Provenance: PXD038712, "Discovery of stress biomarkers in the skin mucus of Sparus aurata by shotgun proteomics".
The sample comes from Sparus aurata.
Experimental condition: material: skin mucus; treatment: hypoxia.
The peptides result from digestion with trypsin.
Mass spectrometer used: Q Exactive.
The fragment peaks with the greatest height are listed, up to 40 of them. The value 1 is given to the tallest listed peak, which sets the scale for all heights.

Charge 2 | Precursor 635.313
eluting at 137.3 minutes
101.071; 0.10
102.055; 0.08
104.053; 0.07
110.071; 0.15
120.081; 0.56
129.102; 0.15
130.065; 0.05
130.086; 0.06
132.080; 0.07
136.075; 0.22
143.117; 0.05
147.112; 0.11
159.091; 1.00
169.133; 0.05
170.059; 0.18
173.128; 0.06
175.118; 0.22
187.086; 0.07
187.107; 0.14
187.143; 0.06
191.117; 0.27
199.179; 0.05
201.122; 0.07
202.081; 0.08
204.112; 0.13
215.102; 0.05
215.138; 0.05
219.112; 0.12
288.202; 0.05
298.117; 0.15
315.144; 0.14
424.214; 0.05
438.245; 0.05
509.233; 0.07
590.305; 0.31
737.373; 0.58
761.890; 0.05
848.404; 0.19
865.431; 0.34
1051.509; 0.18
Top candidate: AFWQFGNMIR (0.99)
Mods: none | Chemical formula: C60H84N16O13S | Calculated mass: 1268.6124 Da | Intensity explained: 64% | Bond coverage: 6 of 9 | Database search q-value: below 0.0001 | Order not shown by the fragments: A1-F2, G6-M8
Fragment matches:
  101.071 immonium Q
  104.053 immonium M
  120.081 immonium F
  159.091 immonium W
  175.118 y1
  191.117 a2
  219.112 b2
  288.202 y2
  315.144 internal-WQ
  590.305 y5
  737.373 y6
  848.404 y7-NH3
  865.431 y7
  1051.509 y8